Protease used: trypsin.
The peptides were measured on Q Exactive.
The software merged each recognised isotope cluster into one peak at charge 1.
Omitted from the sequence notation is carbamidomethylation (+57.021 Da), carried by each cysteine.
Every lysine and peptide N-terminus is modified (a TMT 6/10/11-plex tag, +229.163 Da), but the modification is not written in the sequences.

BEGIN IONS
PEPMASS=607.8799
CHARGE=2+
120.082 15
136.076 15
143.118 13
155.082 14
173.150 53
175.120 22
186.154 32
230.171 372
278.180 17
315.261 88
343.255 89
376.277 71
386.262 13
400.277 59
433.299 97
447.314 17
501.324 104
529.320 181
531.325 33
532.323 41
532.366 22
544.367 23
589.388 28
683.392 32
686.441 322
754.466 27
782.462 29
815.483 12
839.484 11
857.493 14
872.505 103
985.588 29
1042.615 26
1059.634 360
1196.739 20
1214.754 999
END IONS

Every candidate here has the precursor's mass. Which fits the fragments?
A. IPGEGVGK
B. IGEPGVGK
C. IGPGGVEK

B, sequence IGEPGVGK.

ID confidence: 99%
Labelled peaks:
230.171: whole tag
315.261: a1
343.255: b1
376.277: y1
400.277: b2
433.299: y2
501.324: a3
529.320: b3
532.366: y3
589.388: y4
683.392: b5
686.441: y5
754.466: a6
782.462: b6
815.483: y6
839.484: b7
872.505: y7
1214.754: precursor